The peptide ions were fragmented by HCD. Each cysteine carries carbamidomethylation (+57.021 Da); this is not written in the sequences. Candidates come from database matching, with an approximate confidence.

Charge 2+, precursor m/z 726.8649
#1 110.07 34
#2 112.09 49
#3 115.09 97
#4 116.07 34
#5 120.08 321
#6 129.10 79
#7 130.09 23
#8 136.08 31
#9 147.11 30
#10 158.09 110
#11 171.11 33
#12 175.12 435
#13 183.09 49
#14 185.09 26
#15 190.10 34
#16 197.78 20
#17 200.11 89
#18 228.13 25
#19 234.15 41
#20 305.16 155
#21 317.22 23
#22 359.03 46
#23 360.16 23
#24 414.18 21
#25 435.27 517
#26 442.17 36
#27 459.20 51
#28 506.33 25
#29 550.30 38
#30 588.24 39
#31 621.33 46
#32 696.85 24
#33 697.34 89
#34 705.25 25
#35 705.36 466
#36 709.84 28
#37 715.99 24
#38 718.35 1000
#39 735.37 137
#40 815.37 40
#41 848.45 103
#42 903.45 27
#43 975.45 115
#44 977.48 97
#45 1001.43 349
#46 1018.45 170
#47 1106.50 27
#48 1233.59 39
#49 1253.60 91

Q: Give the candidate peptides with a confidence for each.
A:
#1 [+43.0058]-RFEELNADLFR (confidence 99%)

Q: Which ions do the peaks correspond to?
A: [(175.12, "y1"), (435.27, "y3"), (550.30, "y4"), (621.33, "y5"), (735.37, "y6"), (848.45, "y7"), (1253.60, "y10"), (200.11, "b1"), (718.35, "b5"), (1018.45, "b8"), (158.09, "y1-NH3"), (305.16, "y2-NH3"), (459.20, "b3-NH3"), (588.24, "b4-NH3"), (815.37, "b6-NH3"), (1001.43, "b8-NH3"), (228.13, "int(LN)"), (112.09, "Imm-R-NH3"), (120.08, "Imm-F")]

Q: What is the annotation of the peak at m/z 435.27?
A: Peak m/z 435.27 -> y3: the last 3 residues (LFR), charge 1+.

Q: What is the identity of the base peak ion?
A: At m/z 718.35: b5, corresponding to the first 5 residues (RFEEL), charge 1+.

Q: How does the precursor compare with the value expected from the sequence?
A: The calculated value is m/z 726.8651, and the resulting error is -0.3 ppm.